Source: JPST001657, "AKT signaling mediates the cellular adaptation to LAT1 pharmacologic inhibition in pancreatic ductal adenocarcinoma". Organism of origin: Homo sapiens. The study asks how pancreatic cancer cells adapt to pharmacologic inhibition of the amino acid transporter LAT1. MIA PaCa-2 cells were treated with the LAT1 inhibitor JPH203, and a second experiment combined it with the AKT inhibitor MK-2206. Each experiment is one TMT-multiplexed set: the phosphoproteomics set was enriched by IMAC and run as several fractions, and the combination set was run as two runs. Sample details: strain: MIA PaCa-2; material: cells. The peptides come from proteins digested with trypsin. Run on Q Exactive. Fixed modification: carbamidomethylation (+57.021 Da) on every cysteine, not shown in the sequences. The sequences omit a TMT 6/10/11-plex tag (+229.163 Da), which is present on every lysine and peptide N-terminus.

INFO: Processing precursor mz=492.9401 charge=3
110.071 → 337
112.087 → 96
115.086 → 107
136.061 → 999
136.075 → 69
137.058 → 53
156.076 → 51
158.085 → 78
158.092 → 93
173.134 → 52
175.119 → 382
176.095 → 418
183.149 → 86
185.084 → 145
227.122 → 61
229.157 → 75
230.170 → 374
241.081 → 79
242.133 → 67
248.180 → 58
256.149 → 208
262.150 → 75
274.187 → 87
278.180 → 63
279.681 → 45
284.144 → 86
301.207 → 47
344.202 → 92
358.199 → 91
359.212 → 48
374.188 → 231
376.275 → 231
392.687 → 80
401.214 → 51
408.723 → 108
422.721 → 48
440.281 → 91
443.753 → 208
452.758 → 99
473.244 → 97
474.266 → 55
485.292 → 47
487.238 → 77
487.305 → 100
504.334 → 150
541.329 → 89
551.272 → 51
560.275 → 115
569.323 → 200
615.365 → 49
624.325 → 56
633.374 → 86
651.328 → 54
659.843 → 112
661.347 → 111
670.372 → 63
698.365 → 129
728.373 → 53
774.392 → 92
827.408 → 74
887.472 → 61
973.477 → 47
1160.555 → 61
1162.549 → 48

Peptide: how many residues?
The peptide is 8 residues long.

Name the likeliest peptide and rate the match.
{"AREEEEQK": "99%"}

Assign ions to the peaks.
- 112.087: imm R-NH3
- 229.157: b2++
- 230.170: tag ion
- 301.207: b1
- 358.199: b4++
- 376.275: y1
- 422.721: b5++
- 440.281: b2-NH3
- 487.238: b6++
- 487.305: y2-NH3
- 504.334: y2
- 551.272: b7++
- 569.323: b3-NH3
- 615.365: y3-H2O
- 633.374: y3
- 698.365: b4-NH3
- 827.408: b5-NH3
- 973.477: b6

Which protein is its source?
28 kDa heat- and acid-stable phosphoprotein (PDAP1, Q13442), residues 34 to 41.

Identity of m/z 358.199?
You are looking at b4++ at m/z 358.199, which corresponds to the first 4 residues (AREE), charge 2+.

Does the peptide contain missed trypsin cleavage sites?
Cleavage did not occur after R2; the total is 1.

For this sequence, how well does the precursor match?
Calculated m/z: 492.9401; error: -0.1 ppm.